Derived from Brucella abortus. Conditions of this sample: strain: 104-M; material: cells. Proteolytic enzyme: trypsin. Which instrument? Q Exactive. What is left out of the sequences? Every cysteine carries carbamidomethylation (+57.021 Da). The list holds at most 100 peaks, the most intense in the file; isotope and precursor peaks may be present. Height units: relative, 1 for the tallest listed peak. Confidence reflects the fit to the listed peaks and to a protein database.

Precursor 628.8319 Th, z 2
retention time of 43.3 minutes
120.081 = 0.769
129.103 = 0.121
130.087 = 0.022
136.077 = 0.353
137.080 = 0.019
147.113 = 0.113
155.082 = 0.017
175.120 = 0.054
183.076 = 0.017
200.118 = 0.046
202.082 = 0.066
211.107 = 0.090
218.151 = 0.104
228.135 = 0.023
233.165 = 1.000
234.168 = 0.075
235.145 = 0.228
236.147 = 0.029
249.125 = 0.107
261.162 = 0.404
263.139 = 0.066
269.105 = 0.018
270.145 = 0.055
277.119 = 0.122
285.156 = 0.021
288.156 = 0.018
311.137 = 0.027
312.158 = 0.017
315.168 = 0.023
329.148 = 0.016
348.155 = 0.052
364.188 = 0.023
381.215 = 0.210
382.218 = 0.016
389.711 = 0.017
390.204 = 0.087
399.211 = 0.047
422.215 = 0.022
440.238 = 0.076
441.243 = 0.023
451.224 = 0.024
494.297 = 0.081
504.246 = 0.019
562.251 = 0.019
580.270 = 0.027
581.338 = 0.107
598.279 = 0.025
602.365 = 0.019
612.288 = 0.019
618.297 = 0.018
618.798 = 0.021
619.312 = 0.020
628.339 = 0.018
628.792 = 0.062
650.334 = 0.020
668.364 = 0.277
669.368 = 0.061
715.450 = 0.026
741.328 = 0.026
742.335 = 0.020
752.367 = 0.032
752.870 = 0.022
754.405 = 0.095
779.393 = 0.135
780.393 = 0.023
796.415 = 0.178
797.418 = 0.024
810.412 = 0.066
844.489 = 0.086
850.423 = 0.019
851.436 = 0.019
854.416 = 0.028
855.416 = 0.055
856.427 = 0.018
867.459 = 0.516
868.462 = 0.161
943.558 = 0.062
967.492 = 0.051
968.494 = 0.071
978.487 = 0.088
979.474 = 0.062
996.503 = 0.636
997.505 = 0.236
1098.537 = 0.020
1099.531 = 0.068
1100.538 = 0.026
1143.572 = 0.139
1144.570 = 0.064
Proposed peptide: LFEAQSSLYAK - 99%
Modified residues: none
Calculated monoisotopic mass: 1255.6449 Da
Mass error: +3.5 ppm
Intensity explained: 77%
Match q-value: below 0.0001
Taxon: Brucella abortus
Precursor neutral mass: 1255.649 Da
Order not shown by the fragments: none
Matched peaks: 120.081 [imm F], 129.103 [y1-18], 130.087 [y1-17], 136.077 [imm Y], 137.080 [imm Y iso1], 147.113 [y1], 218.151 [y2], 233.165 [a2], 234.168 [a2 iso1], 249.125 [int FE-28], 261.162 [b2], 270.145 [int SSL-18], 277.119 [int FE], 288.156 [int SSL], 311.137 [int EAQ-18], 329.148 [int EAQ], 348.155 [int FEA], 364.188 [y3-17], 381.215 [y3], 382.218 [y3 iso1], 389.711 [y7-18^2], 390.204 [b3], 494.297 [y4], 581.338 [y5], 668.364 [y6], 669.368 [y6 iso1], 779.393 [y7-17], 780.393 [y7-17 iso1], 796.415 [y7], 797.418 [y7 iso1], 850.423 [y8-17], 867.459 [y8], 868.462 [y8 iso1], 978.487 [y9-18], 979.474 [y9-17], 996.503 [y9], 997.505 [y9 iso1], 1143.572 [y10], 1144.570 [y10 iso1]
Likely also present: SNIVEIADLKR (2+), giving 175.120 [y1], 202.082 [b2], 315.168 [b3], 602.365 [y5], 715.450 [y6], 844.489 [y7], 943.558 [y8]